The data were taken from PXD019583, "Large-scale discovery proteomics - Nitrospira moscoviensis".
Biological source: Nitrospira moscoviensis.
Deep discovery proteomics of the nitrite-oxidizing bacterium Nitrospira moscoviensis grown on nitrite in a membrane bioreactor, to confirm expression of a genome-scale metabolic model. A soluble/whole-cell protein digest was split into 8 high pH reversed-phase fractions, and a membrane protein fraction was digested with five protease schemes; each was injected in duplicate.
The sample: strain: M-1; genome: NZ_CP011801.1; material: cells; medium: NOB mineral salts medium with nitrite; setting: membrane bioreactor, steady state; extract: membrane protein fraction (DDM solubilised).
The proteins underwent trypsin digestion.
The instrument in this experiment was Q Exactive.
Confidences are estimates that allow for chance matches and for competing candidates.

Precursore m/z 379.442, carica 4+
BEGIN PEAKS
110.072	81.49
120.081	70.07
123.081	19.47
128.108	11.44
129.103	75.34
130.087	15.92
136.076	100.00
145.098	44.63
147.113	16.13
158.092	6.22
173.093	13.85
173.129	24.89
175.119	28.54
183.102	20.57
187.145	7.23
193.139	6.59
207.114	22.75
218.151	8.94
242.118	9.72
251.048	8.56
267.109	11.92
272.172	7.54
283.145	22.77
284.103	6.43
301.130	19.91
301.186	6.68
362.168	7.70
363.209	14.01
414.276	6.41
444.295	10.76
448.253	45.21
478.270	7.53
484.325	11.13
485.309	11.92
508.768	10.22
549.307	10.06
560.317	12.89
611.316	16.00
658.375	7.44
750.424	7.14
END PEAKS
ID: VTAYHEAGHALM[Oxidation]AK (90%)
Molecular formula: C66H103N19O20S; Protein match: ATP-dependent zinc metalloprotease FtsH (ftsH, A0A0K2GB75); Protein positions: 412-425; Species: Nitrospira moscoviensis; Residues whose order the peaks leave open: V1-H9, L11-M12
Matched peaks: 110.072 = Imm-H, 129.103 = y1-H2O, 130.087 = y1-NH3, 136.076 = Imm-Y, 147.113 = y1, 173.129 = a2, 218.151 = y2, 301.186 = y3-CH4SO, 478.270 = y4, 485.309 = y5-CH4SO, 549.307 = y5, 750.424 = y8-CH4SO